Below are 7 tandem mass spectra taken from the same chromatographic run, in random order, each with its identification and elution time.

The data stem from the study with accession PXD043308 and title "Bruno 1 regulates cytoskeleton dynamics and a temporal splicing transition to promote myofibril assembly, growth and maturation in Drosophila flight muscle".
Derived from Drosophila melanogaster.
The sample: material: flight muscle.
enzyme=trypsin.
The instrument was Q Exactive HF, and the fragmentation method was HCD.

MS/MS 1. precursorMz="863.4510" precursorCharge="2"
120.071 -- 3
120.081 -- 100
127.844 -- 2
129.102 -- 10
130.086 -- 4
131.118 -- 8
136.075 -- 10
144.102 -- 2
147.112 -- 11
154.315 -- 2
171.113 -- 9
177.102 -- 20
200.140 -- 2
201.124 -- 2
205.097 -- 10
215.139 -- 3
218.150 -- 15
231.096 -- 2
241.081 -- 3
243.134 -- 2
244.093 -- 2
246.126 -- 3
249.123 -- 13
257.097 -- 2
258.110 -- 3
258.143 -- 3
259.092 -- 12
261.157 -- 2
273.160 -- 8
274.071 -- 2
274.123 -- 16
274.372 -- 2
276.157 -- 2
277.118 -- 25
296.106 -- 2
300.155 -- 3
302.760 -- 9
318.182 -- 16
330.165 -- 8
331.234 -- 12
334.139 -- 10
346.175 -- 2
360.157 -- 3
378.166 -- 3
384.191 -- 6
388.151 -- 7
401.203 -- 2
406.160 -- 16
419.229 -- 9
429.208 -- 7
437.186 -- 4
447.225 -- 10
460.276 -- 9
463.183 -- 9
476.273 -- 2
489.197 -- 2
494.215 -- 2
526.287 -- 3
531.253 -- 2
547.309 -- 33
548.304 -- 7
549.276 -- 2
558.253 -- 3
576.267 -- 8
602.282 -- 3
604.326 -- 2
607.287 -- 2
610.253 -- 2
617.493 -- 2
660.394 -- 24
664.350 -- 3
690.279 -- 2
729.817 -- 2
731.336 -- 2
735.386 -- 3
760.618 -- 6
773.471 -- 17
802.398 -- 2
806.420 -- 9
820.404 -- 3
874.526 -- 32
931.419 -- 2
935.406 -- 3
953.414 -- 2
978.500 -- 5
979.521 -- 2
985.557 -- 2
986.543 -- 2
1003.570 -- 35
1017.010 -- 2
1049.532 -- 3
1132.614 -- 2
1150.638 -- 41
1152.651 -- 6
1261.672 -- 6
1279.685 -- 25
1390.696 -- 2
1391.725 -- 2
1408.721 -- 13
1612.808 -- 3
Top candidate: LGFEEFETLLSEIAK
ID confidence: 99%
Peak identities: 147.112 y1, 218.150 y2, 331.234 y3, 460.276 y4, 547.309 y5, 660.394 y6, 773.471 y7, 874.526 y8, 1003.570 y9, 1150.638 y10, 1279.685 y11, 1408.721 y12, 1612.808 y14, 171.113 b2, 318.182 b3, 447.225 b4, 576.267 b5, 129.102 y1-H2O, 130.086 y1-NH3, 200.140 y2-H2O, 201.124 y2-NH3, 985.557 y9-H2O, 986.543 y9-NH3, 1132.614 y10-H2O, 1261.672 y11-H2O, 1390.696 y12-H2O, 429.208 b4-H2O, 558.253 b5-H2O, 935.406 b8-H2O, 419.229 a4, 177.102 int(GF-CO), 205.097 int(GF), 215.139 int(TL), 231.096 int(ET), 241.081 int(EE-H2O), 243.134 int(EI), 249.123 int(FE-CO), 259.092 int(EE), 277.118 int(FE), 330.165 int(LSE), 334.139 int(GFE), 360.157 int(FET-H2O), 378.166 int(FET), 388.151 int(FEE-H2O), 401.203 int(SEIA), 406.160 int(FEE), 463.183 int(GFEE), 120.081 imm(F)
RT: 91.0 min

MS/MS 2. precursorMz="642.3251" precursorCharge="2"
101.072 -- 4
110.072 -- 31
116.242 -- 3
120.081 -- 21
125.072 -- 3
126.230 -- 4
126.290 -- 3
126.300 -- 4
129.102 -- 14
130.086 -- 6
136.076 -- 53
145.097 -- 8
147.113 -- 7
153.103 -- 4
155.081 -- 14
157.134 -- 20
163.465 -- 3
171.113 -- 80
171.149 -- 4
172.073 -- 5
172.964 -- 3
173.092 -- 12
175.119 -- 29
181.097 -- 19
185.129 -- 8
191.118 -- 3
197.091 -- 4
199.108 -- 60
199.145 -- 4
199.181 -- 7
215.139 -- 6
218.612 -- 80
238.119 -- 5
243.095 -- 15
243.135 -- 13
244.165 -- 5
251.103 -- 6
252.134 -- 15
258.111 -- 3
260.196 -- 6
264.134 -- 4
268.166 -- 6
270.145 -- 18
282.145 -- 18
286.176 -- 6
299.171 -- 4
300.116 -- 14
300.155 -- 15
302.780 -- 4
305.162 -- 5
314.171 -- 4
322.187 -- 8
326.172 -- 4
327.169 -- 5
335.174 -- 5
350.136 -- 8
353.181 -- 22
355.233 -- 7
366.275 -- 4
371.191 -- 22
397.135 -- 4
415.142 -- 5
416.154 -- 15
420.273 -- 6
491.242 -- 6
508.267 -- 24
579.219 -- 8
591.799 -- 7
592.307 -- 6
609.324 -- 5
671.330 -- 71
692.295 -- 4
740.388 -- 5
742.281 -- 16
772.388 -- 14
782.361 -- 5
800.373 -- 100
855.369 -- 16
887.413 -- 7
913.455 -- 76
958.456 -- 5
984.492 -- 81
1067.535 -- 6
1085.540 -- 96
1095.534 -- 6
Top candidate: TPTAIEYWFR
ID confidence: 99%
Peak identities: 175.119 y1, 322.187 y2, 508.267 y3, 671.330 y4, 800.373 y5, 913.455 y6, 984.492 y7, 1085.540 y8, 591.799 y9++, 199.108 b2, 300.155 b3, 371.191 b4, 305.162 y2-NH3, 491.242 y3-NH3, 782.361 y5-H2O, 1067.535 y8-H2O, 181.097 b2-H2O, 282.145 b3-H2O, 353.181 b4-H2O, 171.113 a2, 145.097 int(TA-CO), 155.081 int(TA-H2O), 157.134 int(AI-CO), 173.092 int(TA), 185.129 int(AI), 215.139 int(IE-CO), 243.135 int(IE), 252.134 int(PTA-H2O), 268.166 int(TAI-H2O), 270.145 int(PTA), 286.176 int(TAI), 314.171 int(AIE), 120.081 imm(F), 136.076 imm(Y)
RT: 64.9 min

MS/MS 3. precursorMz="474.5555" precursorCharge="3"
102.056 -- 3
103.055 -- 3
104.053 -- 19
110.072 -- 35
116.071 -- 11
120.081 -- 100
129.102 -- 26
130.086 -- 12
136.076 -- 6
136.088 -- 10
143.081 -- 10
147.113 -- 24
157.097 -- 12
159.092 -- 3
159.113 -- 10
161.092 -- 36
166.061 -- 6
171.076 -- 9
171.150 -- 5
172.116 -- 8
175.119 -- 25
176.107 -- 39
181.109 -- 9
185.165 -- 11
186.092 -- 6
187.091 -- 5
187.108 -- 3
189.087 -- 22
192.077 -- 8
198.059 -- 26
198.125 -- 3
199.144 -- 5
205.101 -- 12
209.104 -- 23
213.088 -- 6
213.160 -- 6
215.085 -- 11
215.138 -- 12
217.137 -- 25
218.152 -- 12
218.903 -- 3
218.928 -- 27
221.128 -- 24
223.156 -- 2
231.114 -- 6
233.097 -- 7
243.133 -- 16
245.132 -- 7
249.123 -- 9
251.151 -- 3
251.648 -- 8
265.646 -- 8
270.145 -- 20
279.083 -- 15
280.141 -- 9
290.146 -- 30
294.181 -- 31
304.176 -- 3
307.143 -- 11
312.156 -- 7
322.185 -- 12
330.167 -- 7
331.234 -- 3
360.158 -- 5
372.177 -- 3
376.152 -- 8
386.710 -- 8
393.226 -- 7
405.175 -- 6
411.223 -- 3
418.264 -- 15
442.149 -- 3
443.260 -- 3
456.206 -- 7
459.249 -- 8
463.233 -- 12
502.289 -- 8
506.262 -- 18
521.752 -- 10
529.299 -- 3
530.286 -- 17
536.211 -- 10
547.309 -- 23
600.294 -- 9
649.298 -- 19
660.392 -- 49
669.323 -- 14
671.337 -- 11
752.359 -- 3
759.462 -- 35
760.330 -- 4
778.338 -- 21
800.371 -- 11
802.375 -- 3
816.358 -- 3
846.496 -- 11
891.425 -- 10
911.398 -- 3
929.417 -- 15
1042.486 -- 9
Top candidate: FTMLEEAHGVC(+57.02)K
ID confidence: 99%
Peak identities: 147.113 y1, 307.143 y2, 463.233 y4, 600.294 y5, 671.337 y6, 800.371 y7, 929.417 y8, 1042.486 y9, 521.752 y9++, 249.123 b2, 129.102 y1-H2O, 130.086 y1-NH3, 911.398 y8-H2O, 456.206 y8-H2O++, 231.114 b2-H2O, 221.128 a2, 372.177 int(LEE), 102.056 imm(E), 104.053 imm(M), 110.072 imm(H), 120.081 imm(F)
Another precursor seems to contribute: TSVLESIAK/2 at m/z 474.27, with 189.087 b2, 218.152 y2, 331.234 y3, 418.264 y4, 547.309 y5, 660.392 y6, 759.462 y7, 846.496 y8
RT: 45.2 min

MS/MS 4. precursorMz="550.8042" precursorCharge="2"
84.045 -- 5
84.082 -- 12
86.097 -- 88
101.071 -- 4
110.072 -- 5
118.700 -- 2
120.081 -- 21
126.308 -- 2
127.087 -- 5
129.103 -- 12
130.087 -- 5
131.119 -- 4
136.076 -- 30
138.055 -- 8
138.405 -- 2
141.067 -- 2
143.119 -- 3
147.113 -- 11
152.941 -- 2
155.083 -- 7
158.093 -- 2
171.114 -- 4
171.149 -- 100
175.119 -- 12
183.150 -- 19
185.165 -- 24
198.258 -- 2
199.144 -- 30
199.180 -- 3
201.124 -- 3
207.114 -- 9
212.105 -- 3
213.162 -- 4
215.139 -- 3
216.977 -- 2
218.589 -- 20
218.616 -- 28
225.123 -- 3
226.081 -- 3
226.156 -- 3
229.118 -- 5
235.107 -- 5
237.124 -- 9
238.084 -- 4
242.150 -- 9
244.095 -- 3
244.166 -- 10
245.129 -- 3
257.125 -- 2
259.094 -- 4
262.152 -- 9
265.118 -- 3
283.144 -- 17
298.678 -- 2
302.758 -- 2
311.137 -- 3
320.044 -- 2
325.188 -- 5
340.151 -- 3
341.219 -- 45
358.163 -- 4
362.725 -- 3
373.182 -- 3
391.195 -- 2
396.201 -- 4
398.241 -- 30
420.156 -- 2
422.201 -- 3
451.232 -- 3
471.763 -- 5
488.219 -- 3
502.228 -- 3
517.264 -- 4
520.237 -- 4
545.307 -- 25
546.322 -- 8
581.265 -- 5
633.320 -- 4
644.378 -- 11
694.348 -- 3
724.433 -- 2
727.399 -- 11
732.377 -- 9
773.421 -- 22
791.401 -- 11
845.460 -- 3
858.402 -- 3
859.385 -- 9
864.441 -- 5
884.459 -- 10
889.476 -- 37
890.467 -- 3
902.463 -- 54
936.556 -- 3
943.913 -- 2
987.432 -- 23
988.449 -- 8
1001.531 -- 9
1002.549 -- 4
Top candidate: VVEEVFGPPK
ID confidence: 99%
Peak identities: 147.113 y1, 244.166 y2, 341.219 y3, 398.241 y4, 545.307 y5, 644.378 y6, 773.421 y7, 902.463 y8, 1001.531 y9, 199.144 b2, 129.103 y1-H2O, 130.087 y1-NH3, 226.156 y2-H2O, 884.459 y8-H2O, 171.149 a2, 340.151 int(VEE-H2O), 358.163 int(VEE), 84.045 imm(E-H2O), 84.082 imm(K-NH3), 120.081 imm(F)
RT: 45.3 min

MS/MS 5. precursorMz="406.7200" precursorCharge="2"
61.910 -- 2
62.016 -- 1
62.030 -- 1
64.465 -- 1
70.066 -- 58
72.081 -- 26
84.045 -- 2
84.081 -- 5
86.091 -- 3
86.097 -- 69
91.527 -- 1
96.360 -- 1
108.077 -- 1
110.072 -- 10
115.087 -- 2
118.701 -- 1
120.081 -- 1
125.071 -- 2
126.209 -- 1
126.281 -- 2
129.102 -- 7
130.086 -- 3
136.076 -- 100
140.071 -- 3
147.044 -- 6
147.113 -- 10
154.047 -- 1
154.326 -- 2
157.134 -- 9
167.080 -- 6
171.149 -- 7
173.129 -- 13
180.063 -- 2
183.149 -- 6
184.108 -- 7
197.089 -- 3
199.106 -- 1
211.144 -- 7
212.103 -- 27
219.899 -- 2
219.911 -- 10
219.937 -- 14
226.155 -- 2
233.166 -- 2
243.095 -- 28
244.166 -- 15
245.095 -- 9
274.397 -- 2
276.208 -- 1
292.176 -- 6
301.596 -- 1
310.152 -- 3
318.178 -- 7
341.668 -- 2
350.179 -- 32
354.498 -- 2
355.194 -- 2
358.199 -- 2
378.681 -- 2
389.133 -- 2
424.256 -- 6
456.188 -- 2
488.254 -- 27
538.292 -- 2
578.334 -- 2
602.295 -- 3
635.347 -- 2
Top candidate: IPNPM(+15.99)PK
ID confidence: 99%
Peak identities: 147.113 y1, 244.166 y2, 488.254 y4, 602.295 y5, 350.179 y6++, 211.144 b2, 129.102 y1-H2O, 130.086 y1-NH3, 226.155 y2-H2O, 424.256 y4-CH4SO, 318.178 y6-CH4SO++, 341.668 y6-NH3++, 183.149 a2, 456.188 int(PNPM(+15.99)), 70.066 imm(P), 84.081 imm(K-NH3), 86.097 imm(L/I)
RT: 28.2 min

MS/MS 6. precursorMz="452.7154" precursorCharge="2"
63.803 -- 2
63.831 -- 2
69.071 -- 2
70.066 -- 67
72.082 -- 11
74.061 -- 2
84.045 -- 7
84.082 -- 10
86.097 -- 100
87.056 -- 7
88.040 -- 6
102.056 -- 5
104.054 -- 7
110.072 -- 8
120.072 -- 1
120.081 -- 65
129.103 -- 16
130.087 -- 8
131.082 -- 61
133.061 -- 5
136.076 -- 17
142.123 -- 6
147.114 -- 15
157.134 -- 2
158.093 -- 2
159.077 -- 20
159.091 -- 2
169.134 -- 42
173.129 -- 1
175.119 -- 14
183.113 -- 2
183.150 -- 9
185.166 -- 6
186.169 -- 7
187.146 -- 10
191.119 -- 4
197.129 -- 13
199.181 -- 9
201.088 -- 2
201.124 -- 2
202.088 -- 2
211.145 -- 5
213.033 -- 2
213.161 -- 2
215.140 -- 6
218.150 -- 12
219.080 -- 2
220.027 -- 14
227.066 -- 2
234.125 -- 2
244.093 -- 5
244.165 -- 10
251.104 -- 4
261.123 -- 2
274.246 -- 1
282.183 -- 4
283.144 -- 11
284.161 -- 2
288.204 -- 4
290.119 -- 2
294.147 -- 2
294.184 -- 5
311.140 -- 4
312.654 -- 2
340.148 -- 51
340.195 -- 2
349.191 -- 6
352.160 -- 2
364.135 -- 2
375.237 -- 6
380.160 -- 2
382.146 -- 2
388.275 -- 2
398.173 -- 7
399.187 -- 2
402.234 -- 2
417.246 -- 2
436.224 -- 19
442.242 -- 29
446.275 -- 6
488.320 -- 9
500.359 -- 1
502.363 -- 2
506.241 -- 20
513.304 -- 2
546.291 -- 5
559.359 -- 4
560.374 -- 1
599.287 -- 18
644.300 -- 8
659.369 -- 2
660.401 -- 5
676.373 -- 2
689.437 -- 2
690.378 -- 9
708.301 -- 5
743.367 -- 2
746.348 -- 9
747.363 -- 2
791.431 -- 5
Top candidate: SAFYSMAK
ID confidence: 99%
Peak identities: 147.114 y1, 218.150 y2, 349.191 y3, 436.224 y4, 599.287 y5, 746.348 y6, 159.077 b2, 129.103 y1-H2O, 130.087 y1-NH3, 201.124 y2-NH3, 131.082 a2, 290.119 int(SMA), 364.135 int(YSM-H2O), 380.160 int(FYS-H2O), 382.146 int(YSM), 398.173 int(FYS), 84.082 imm(K-NH3), 104.054 imm(M), 120.081 imm(F), 136.076 imm(Y)
Another precursor seems to contribute: ITSDLSIR/2 at m/z 452.76, with 175.119 y1, 215.140 b2, 288.204 y2, 375.237 y3, 488.320 y4, 690.378 y6, 791.431 y7
RT: 40.1 min

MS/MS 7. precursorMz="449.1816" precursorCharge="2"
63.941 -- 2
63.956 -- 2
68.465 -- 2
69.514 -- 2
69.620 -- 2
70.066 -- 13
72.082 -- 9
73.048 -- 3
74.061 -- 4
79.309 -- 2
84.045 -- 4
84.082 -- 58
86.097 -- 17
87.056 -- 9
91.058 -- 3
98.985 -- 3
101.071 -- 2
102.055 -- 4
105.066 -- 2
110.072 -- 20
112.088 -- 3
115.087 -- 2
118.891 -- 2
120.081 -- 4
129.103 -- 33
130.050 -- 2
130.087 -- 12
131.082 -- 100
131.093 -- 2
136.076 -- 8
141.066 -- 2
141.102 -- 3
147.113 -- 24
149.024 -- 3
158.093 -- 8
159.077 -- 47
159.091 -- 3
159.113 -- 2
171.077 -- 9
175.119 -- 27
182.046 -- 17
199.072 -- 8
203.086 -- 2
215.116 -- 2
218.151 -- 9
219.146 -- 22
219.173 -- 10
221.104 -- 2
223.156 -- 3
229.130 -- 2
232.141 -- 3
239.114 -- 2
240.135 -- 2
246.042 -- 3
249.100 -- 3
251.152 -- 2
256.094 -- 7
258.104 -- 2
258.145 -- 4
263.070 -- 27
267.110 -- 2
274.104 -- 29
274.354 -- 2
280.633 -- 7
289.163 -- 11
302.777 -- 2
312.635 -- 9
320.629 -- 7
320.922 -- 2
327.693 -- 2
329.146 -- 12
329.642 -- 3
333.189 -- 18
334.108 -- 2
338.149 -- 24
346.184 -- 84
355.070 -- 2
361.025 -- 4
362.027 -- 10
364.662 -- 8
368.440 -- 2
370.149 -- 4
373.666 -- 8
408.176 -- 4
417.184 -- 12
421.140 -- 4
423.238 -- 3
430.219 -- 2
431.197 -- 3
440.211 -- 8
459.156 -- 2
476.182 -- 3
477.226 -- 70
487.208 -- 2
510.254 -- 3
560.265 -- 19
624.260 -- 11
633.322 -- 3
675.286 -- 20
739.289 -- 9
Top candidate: SADM(+15.99)MGGGR
ID confidence: 99%
Peak identities: 175.119 y1, 232.141 y2, 289.163 y3, 346.184 y4, 477.226 y5, 239.114 y5++, 624.260 y6, 312.635 y6++, 739.289 y7, 370.149 y7++, 159.077 b2, 274.104 b3, 421.140 b4, 158.093 y1-NH3, 215.116 y2-NH3, 560.265 y6-CH4SO, 280.633 y6-CH4SO++, 675.286 y7-CH4SO, 338.149 y7-CH4SO++, 141.066 b2-H2O, 256.094 b3-H2O, 131.082 a2, 417.184 prec-CH4SO++, 263.070 int(DM(+15.99)), 334.108 int(ADM(+15.99)), 112.088 imm(R-NH3)
RT: 19.4 min